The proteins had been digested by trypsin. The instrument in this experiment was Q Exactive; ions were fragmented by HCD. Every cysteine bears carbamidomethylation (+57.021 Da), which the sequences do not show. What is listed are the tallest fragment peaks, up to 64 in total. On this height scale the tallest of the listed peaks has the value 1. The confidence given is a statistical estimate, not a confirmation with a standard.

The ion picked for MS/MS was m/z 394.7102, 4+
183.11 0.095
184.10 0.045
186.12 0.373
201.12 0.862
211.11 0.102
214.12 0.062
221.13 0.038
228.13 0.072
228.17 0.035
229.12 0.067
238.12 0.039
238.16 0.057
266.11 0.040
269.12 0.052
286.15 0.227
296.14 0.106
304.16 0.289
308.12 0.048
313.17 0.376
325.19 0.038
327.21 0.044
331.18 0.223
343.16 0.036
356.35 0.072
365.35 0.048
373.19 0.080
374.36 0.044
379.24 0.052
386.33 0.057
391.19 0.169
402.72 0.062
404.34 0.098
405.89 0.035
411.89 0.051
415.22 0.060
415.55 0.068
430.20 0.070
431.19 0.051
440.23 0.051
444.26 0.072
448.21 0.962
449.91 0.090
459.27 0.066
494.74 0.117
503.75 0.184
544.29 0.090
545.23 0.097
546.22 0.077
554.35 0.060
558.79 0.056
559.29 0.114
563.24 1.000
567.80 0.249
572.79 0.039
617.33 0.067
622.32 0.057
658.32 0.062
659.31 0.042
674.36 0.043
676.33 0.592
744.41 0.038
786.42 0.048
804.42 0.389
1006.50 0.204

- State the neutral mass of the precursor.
  The neutral mass is 1574.812 Da, from (m/z − 1.00728) × 4.

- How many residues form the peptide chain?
  Peptide length = 13 residues.

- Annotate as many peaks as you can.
  - int NV-CO, 186.12
- a2+, 201.12
- b2-H2O+, 211.11
- int NV, 214.12
- int IN, 228.13
- int VK, 228.17
- b2+, 229.12
- y2-H2O+, 286.15
- y2+, 304.16
- int KW(ox), 331.18
- b3+, 343.16
- y3+, 391.19
- y7++, 402.72
- y10+++, 411.89
- y4-NH3+, 431.19
- y4+, 448.21
- y11+++, 449.91
- int KW(ox)K, 459.27
- y8-H2O++, 494.74
- y8++, 503.75
- int NVKW(ox), 544.29
- y5-H2O+, 545.23
- y5-NH3+, 546.22
- y9-H2O++, 558.79
- y9-NH3++, 559.29
- y5+, 563.24
- y9++, 567.80
- y10++, 617.33
- y6-H2O+, 658.32
- y11++, 674.36
- y6+, 676.33
- y7-H2O+, 786.42
- y7+, 804.42
- y8+, 1006.50

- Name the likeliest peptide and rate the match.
  DINVKW(ox)KIDGSER
How sure: highly likely
Alternative assignments: none in contention